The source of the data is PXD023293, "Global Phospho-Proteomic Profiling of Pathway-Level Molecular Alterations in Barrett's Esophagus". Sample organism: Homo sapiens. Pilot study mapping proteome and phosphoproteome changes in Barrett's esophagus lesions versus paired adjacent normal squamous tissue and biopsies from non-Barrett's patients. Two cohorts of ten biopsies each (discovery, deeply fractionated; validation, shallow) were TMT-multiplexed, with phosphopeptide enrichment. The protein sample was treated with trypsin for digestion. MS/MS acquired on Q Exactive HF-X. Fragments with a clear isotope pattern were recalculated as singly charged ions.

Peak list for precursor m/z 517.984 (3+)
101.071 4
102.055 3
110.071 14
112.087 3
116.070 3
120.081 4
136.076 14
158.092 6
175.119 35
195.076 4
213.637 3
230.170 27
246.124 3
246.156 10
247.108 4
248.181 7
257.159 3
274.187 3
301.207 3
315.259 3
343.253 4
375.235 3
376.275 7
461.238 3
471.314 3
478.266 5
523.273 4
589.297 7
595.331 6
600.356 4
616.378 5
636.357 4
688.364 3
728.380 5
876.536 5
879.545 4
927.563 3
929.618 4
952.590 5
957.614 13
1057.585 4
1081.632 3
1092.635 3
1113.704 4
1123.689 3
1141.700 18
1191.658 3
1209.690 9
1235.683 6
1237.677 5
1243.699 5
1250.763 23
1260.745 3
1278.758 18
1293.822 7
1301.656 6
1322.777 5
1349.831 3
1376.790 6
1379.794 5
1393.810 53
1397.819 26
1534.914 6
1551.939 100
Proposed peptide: [+229.1629]-LQEK[+229.1629]PSHVR
Estimated probability: 99%
Modified residues: a TMT 6/10/11-plex tag on the N-terminus and a TMT 6/10/11-plex tag on K4
Molecular formula: C63[13C]8H120N18[15N]2O18
Calculated monoisotopic mass: 1550.9299 Da
Neutral mass: 1550.930 Da
Annotated peaks:
175.119,y1
274.187,y2
595.331,y5
952.590,y6
1081.632,y7
1209.690,y8
343.253,b1
471.314,b2
600.356,b3
957.614,b4
1141.700,b6
1278.758,b7
158.092,y1-NH3
257.159,y2-NH3
1123.689,b6-H2O
1260.745,b7-H2O
315.259,a1
929.618,a4
1113.704,a6
1250.763,a7
1551.939,parent
101.071,imm. Q
102.055,imm. E
110.071,imm. H
112.087,imm. R-NH3
230.170,intact tag